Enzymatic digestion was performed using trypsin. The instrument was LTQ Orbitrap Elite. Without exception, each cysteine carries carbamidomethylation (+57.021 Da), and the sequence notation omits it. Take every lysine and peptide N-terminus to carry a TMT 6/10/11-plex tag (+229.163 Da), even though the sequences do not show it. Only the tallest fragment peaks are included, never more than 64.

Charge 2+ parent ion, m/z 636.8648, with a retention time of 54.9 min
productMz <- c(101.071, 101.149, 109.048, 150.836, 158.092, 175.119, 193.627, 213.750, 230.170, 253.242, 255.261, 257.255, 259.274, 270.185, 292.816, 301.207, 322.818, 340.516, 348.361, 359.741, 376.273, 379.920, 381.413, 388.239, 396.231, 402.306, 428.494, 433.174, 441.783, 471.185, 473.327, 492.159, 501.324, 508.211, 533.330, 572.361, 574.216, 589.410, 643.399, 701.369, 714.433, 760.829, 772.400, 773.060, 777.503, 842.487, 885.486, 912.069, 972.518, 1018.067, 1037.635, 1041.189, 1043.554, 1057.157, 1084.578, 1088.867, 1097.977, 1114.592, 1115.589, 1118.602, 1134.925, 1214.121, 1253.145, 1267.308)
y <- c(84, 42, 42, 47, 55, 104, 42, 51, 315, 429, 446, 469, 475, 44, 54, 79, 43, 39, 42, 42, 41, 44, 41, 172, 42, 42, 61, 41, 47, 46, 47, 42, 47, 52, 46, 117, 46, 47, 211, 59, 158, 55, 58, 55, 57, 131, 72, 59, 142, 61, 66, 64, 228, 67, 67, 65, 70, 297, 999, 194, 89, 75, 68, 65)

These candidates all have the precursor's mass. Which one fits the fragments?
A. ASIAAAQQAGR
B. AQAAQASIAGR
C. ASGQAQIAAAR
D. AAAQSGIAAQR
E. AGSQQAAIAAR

Chosen: A (ASIAAAQQAGR). Ion matches (b and y): 12 for A, 3 for B, 7 for C, 3 for D and 7 for E.

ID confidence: almost certain, 99%
Peak assignments: y1 (175.12), y7 (701.37), y8 (772.40), y9 (885.49), y10 (972.52), b1 (301.21), b2 (388.24), b3 (501.32), b4 (572.36), b5 (643.40), b6 (714.43), b7 (842.49), y1-NH3 (158.09), a3 (473.33), immonium Q (101.07), intact tag (230.17)